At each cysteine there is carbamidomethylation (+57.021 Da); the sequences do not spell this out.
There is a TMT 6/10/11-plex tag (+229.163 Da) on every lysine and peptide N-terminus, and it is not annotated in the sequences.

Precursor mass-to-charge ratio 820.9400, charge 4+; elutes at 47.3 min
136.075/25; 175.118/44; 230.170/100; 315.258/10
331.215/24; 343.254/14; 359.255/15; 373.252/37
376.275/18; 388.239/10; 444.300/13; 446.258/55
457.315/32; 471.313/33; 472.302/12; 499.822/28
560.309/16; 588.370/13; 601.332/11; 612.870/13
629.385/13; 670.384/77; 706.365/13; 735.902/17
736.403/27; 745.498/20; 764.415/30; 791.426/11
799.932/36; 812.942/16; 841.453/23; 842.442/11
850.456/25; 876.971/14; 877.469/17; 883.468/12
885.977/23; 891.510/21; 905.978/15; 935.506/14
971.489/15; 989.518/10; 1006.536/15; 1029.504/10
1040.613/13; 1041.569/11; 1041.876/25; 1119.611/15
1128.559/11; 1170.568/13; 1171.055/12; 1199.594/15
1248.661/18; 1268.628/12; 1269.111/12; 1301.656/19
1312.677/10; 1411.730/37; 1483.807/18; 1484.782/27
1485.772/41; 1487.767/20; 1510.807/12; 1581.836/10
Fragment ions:
| m/z | ion |
|---|---|
| 175.118 | y1+ |
| 331.215 | y3++ |
| 891.510 | y5+ |
| 446.258 | y5++ |
| 1006.536 | y6+ |
| 1119.611 | y7+ |
| 560.309 | y7++ |
| 1248.661 | y8+ |
| 1411.730 | y9+ |
| 706.365 | y9++ |
| 1510.807 | y10+ |
| 1581.836 | y11+ |
| 791.426 | y11++ |
| 877.469 | y13++ |
| 905.978 | y14++ |
| 971.489 | y15++ |
| 1170.568 | y19++ |
| 1268.628 | y21++ |
| 388.239 | b2+ |
| 745.498 | b3+ |
| 373.252 | b3++ |
| 471.313 | b5++ |
| 499.822 | b6++ |
| 612.870 | b8++ |
| 670.384 | b9++ |
| 735.902 | b10++ |
| 764.415 | b11++ |
| 799.932 | b12++ |
| 850.456 | b13++ |
| 885.977 | b14++ |
| 935.506 | b15++ |
| 989.518 | y6-NH3+ |
| 841.453 | b13-H2O++ |
| 876.971 | b14-H2O++ |
| 1301.656 | b21-H2O++ |
| 136.075 | Y immonium |
| 230.170 | tag ion |
| 736.403 | b10++ isotope |
Suggested sequence: SAKPVGPEDMGATAVYELDTEKER
Certainty: confident
Modifications: only the fixed ones
Molecular formula: C134[13C]12H237N32[15N]3O47S
Monoisotopic mass: 3279.7265 Da
Intensity explained: 70%
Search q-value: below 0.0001
Protein: E3 ubiquitin-protein ligase RNF113A (RNF113A, O15541)
Protein positions: 105-128
Protein's organism: Homo sapiens

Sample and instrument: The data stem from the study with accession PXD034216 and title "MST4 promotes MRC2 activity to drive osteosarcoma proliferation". Derived from Homo sapiens. The sample: strain: SaOS-2; material: osteosarcoma cells; tmt mix: MST4 overexpression and empty vector control, three replicates each. Digestion enzyme: trypsin. Acquisition details: instrument Orbitrap Fusion, fragmentation HCD.